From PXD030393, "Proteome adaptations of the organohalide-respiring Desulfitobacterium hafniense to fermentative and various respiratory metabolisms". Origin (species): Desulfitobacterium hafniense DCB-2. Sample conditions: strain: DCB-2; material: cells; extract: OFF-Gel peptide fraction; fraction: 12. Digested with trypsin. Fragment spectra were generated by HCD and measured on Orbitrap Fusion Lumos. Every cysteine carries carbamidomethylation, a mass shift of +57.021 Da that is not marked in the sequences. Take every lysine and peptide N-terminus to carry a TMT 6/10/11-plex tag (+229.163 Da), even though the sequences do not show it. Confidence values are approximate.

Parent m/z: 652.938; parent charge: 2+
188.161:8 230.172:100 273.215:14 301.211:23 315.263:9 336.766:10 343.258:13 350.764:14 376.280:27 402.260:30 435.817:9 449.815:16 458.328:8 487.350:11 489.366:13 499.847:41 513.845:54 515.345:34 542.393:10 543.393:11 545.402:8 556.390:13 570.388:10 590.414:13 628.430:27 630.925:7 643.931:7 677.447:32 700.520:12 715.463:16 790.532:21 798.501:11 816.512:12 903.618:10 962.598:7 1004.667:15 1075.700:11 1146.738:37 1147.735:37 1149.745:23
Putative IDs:
#1 ATLLSTLK (0.99)
Mods: only the fixed ones; Theoretical neutral mass: 1303.8481 Da; Measured neutral mass: 1303.861 Da
Peaks accounted for: {"376.280": "y1+", "489.366": "y2+", "590.414": "y3+", "677.447": "y4+", "790.532": "y5+", "903.618": "y6+", "1004.667": "y7+", "301.211": "b1+", "402.260": "b2+", "515.345": "b3+", "628.430": "b4+", "715.463": "b5+", "816.512": "b6+", "798.501": "b6-H2O+", "273.215": "a1+", "487.350": "a3+", "643.931": "precursor-H2O++", "230.172": "intact tag"}